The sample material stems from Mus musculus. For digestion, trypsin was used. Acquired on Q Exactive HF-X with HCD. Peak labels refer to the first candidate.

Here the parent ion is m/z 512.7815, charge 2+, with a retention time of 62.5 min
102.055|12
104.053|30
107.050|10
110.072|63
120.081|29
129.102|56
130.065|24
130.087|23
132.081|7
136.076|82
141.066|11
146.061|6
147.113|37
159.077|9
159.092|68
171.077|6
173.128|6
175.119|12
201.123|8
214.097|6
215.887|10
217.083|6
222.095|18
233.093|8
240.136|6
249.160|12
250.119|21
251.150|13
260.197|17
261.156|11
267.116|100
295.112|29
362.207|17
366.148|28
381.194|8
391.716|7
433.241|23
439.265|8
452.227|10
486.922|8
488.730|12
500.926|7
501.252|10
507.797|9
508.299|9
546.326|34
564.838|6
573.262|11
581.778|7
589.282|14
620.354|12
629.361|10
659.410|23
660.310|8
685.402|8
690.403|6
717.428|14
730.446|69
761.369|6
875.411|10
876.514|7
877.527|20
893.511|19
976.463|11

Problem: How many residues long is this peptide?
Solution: 9 residues long.

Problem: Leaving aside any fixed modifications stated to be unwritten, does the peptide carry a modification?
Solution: Reportable modification: yes; oxidation on M1.

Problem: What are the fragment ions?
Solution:
| m/z | ion |
|---|---|
| 104.053 | imm. M |
| 120.081 | imm. F |
| 129.102 | y1-H2O |
| 130.087 | y1-NH3 |
| 147.113 | y1 |
| 261.156 | y2 |
| 267.116 | a2 |
| 295.112 | b2 |
| 366.148 | b3 |
| 439.265 | y8++ |
| 546.326 | y5 |
| 659.410 | y6 |
| 730.446 | y7 |

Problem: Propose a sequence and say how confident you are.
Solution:
1. M(ox)FAIATINK (0.99)
Looks chimeric with: ADWWTNTAHYNR, 3+, precursor 512.23. Ions: y1 175.119, y3 452.227, y4 589.282, y6 761.369, y7 875.411, y8 976.463